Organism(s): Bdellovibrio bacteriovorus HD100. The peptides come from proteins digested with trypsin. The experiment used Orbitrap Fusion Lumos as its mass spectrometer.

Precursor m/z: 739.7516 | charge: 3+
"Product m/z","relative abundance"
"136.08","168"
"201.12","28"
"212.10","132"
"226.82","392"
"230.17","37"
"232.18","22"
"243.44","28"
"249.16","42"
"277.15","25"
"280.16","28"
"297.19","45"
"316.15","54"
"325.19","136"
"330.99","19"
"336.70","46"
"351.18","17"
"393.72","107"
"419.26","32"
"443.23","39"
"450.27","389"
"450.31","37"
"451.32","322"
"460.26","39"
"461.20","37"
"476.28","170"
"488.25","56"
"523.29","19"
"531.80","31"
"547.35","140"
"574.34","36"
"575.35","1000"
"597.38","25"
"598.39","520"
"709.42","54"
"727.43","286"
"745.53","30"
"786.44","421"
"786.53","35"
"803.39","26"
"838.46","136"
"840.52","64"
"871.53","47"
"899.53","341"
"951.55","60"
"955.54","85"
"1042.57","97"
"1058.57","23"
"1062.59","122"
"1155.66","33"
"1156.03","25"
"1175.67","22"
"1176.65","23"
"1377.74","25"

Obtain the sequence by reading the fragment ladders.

Precursor m/z 739.7516, charge 3+, neutral mass 2216.233 Da.

y series from the C-terminal end, starting value H2O + H+ (19.018):
y1 451.32: +432.30 = K(+304.21)
y2 598.39: +147.07 = F
y3 727.43: +129.04 = E
y4 840.52: +113.09 = L/I
y5 955.54: +115.02 = D
y6 1042.57: +87.03 = S
y7 1155.66: +113.09 = L/I
MH+ - last y ion: 1061.58 = an unassigned stretch

From the N-terminus, the b series, with one proton (1.007) as its origin:
b1 419.26: +418.25 = N with the terminal +304.21
b2 476.28: +57.02 = G
b3 575.35: +99.07 = V
b5 786.44: +211.09 = a gap that could be N + P
b6 899.53: +113.09 = L/I
b7 1062.59: +163.06 = Y
b8 1175.67: +113.08 = L/I
b10 1377.74: +202.07 = a gap that could be A + M, or C + V, or D + S

Together the steps give [TMTpro]-NGV[211.09]LYLSDLEFK[TMTpro], with each open stretch written as its mass. Leu and Ile weigh the same, so both are written L.

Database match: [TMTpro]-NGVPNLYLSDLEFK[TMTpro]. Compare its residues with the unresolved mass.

211.09 Da is PN, whose residues add up to 211.096.
Whole peptide: calculated 2216.234 Da, measured 2216.233.

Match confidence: 0.99
What each peak is: imm Y = 136.08; internal LS = 201.12; internal PN = 212.10; internal LY-CO = 249.16; internal LY = 277.15; internal LSD = 316.15; internal PNL = 325.19; b1 = 419.26; y1 = 451.32; b2 = 476.28; internal PNLY = 488.25; a3 = 547.35; b3 = 575.35; y2 = 598.39; y3-H2O = 709.42; y3 = 727.43; b5 = 786.44; y4 = 840.52; a6 = 871.53; b6 = 899.53; y5 = 955.54; y6 = 1042.57; b7 = 1062.59; y7 = 1155.66; b8 = 1175.67; b10 = 1377.74